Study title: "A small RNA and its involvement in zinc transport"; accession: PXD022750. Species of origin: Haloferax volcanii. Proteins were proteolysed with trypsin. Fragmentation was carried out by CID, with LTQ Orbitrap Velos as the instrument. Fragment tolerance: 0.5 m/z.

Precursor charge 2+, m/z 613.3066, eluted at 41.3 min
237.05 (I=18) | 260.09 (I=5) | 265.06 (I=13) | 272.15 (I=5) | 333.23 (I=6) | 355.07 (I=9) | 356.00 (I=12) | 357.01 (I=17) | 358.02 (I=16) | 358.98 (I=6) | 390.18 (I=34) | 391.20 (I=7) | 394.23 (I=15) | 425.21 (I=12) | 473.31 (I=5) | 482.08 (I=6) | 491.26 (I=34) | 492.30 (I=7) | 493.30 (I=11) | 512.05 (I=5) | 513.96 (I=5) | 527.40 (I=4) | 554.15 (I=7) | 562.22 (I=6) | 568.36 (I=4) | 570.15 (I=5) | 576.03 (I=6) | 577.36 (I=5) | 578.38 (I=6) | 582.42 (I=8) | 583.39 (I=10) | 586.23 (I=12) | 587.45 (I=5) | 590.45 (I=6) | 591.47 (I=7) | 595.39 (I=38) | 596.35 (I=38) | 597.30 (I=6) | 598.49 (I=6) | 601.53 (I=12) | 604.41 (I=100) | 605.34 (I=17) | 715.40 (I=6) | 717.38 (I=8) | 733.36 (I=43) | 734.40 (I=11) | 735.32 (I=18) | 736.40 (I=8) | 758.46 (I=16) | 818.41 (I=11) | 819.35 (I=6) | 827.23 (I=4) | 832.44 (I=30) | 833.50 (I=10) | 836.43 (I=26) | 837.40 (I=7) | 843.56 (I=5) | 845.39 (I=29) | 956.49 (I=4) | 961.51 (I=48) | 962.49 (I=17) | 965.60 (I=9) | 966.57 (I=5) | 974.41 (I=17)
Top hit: TYEVEITGTGR
Estimated confidence: 99%
PTMs: none
Calculated mass: 1224.5986 Da
Error: +0.0 ppm
Share of listed intensity explained: 45%
Bonds covered: 6 of 10
Order not fixed by the main ion series: T1-Y2, E5-I6, T9-R11
Peak assignments:
237.05 (I=18) <a2> | 260.09 (I=5) <?> | 265.06 (I=13) <b2> | 272.15 (I=5) <?> | 333.23 (I=6) <y3> | 355.07 (I=9) <?> | 356.00 (I=12) <?> | 357.01 (I=17) <?> | 358.02 (I=16) <?> | 358.98 (I=6) <?> | 390.18 (I=34) <y4> | 391.20 (I=7) <y4 iso1> | 394.23 (I=15) <b3> | 425.21 (I=12) <?> | 473.31 (I=5) <y5-H2O> | 482.08 (I=6) <?> | 491.26 (I=34) <y5> | 492.30 (I=7) <y5 iso1> | 493.30 (I=11) <b4> | 512.05 (I=5) <?> | 513.96 (I=5) <?> | 527.40 (I=4) <?> | 554.15 (I=7) <?> | 562.22 (I=6) <?> | 568.36 (I=4) <?> | 570.15 (I=5) <?> | 576.03 (I=6) <?> | 577.36 (I=5) <?> | 578.38 (I=6) <?> | 582.42 (I=8) <?> | 583.39 (I=10) <?> | 586.23 (I=12) <?> | 587.45 (I=5) <?> | 590.45 (I=6) <?> | 591.47 (I=7) <?> | 595.39 (I=38) <?> | 596.35 (I=38) <?> | 597.30 (I=6) <?> | 598.49 (I=6) <?> | 601.53 (I=12) <?> | 604.41 (I=100) <?> | 605.34 (I=17) <?> | 715.40 (I=6) <y7-H2O> | 717.38 (I=8) <b6-H2O> | 733.36 (I=43) <y7> | 734.40 (I=11) <y7 iso1> | 735.32 (I=18) <b6> | 736.40 (I=8) <b6 iso1> | 758.46 (I=16) <?> | 818.41 (I=11) <b7-H2O> | 819.35 (I=6) <b7-H2O iso1> | 827.23 (I=4) <?> | 832.44 (I=30) <y8> | 833.50 (I=10) <y8 iso1> | 836.43 (I=26) <b7> | 837.40 (I=7) <b7 iso1> | 843.56 (I=5) <?> | 845.39 (I=29) <?> | 956.49 (I=4) <?> | 961.51 (I=48) <y9> | 962.49 (I=17) <y9 iso1> | 965.60 (I=9) <?> | 966.57 (I=5) <?> | 974.41 (I=17) <?>